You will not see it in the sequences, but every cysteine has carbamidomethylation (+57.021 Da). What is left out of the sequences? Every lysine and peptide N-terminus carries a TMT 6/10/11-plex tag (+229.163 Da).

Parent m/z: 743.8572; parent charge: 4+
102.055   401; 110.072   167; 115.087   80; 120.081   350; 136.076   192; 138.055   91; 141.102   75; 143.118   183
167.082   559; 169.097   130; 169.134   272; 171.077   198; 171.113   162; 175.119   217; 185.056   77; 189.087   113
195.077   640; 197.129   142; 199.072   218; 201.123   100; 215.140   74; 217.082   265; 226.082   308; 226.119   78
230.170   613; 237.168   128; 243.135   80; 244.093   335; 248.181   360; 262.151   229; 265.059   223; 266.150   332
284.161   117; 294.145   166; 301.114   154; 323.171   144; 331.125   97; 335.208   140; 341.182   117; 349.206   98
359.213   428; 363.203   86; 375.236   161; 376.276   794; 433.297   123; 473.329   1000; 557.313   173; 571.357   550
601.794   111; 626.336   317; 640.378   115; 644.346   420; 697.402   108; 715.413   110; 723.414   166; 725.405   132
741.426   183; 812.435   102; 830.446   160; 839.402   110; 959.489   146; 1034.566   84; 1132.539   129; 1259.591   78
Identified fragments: 175.12: y1; 262.15: y2; 375.24: y3; 571.36: y5; 839.40: y7; 359.21: b1; 557.31: b3; 644.35: b4; 830.45: b6; 959.49: b7; 1259.59: b10; 640.38: y6-H3PO4; 741.43: y7-H3PO4; 626.34: b4-H2O; 725.41: b5-H2O; 812.44: b6-H2O; 301.11: NEG internal; 331.13: SEN internal; 102.06: E immonium; 230.17: cleaved tag
Rank 1: EPTSVSENEGISTIPS(+79.97)PVTS(+79.97)PVLSR, moderate, 75%; EPTSVSENEGIS(+79.97)TIPSPVTS(+79.97)PVLSR, very low, 10%; EPTSVSENEGIST(+79.97)IPSPVTS(+79.97)PVLSR, very low, 5%
Source protein: Phospholipase DDHD1 (DDHD1, Q8NEL9) | Protein positions: 708-732 | Observed mass: 2971.400 Da

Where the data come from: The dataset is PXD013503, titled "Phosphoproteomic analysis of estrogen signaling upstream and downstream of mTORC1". The sample was taken from Homo sapiens. Sample details: strain: MCF-7; material: cells; mixed conditions: estrogen; estrogen plus rapamycin. What were the spectra measured on? Q Exactive.